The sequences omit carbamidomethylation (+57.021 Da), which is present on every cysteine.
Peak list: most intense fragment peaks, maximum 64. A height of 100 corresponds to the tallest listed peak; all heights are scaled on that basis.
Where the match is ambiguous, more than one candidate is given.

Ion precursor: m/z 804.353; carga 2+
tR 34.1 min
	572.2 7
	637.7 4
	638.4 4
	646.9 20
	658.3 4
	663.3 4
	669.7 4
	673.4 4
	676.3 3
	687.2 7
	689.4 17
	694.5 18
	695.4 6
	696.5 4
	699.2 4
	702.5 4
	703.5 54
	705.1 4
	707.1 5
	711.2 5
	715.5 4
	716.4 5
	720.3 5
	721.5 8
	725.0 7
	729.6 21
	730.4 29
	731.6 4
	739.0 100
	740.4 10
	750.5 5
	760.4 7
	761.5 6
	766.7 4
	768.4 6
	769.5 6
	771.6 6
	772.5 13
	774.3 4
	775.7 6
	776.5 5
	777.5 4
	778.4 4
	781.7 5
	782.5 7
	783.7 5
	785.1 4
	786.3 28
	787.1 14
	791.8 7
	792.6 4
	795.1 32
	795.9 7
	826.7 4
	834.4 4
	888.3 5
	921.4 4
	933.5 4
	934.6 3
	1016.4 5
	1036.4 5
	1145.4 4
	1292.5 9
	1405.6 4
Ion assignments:
- b5, 572.2
- b11++, 646.9
- b6, 687.2
- b12++, 703.5
- y6, 720.3
- b13++, 739.0
- b7, 774.3
- prec-H2O++, 795.1
- y7, 834.4
- b8, 888.3
- y8, 921.4
- b9, 1016.4
- y9, 1036.4
- b10, 1145.4
- b11, 1292.5
- b12, 1405.6
Proposed peptide: HGYDVDSNQEM[+15.9949]IAL
Assignment confidence: confident, 99%
Mods: oxidation on M11
Elemental formula: C67H102N18O26S
Monoisotopic mass: 1606.6933 Da
Matched intensity: 44%
Bond coverage: 9 of 13
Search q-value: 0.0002
Neutral mass: 1606.691 Da
Specificity: one end was not made by the enzyme
Residues whose order the peaks leave open: H1-V5

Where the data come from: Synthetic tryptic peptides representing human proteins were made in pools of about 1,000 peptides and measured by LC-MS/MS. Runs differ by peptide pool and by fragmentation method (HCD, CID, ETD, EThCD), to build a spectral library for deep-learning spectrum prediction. Sample details: run type: standard; material: synthetic tryptic peptide pool. For these measurements the instrument was Orbitrap Fusion ETD and fragmentation was done by CID. Fragments were measured at unit resolution, so match them within 0.5 m/z. Origin: chemical peptide synthesis.